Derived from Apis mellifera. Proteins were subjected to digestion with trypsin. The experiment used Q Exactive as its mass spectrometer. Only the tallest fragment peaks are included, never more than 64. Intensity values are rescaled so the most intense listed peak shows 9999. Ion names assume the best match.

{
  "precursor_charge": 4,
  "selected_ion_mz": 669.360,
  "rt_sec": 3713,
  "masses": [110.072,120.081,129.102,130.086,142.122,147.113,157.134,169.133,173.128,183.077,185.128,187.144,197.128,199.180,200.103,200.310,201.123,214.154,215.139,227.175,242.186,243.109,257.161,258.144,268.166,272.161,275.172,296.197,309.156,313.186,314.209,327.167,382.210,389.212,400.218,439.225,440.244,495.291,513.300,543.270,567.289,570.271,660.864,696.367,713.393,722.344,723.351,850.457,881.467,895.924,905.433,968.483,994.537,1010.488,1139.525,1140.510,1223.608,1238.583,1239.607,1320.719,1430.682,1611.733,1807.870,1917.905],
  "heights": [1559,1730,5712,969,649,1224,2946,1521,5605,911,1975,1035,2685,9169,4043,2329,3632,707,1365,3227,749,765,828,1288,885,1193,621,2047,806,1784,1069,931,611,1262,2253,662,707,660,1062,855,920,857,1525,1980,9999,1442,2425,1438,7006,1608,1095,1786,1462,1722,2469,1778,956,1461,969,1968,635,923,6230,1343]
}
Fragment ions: y6 713.393; a2 199.180; y15 1807.870; y1-H2O 129.102; internal LS-CO 173.128; internal AQ 200.103; internal LS 201.123; b2 227.175; internal IA-CO 157.134; internal PV 197.128; y9 1139.525; internal SIAQ 400.218; b3-H2O 296.197; y6-NH3 696.367; internal IA 185.128; y16++ 968.483; internal IAQ 313.186; y8 1010.488; y15-NH3++ 895.924; imm H 110.072; internal PV-CO 169.133; y10 1238.583; y7 850.457; y2-NH3 258.144; y3 389.212; y1 147.113; internal SIA 272.161; b3 314.209; y1-NH3 130.086; y13 1611.733; internal PNLNQ 567.289; y9++ 570.271; y2-H2O 257.161; internal NQ 243.109; internal IK 242.186; y2 275.172
Best match: ILSIAQIKPVMNQVEC(+57.02)HPNLNQK, probability 99%
Elemental formula: C116H196N34O34S2
Monoisotopic mass: 2673.4095 Da
Matched intensity: 70%
Cleavages seen: 13 of 22
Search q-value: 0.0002
Organism: Apis mellifera
Observed mass: 2673.411 Da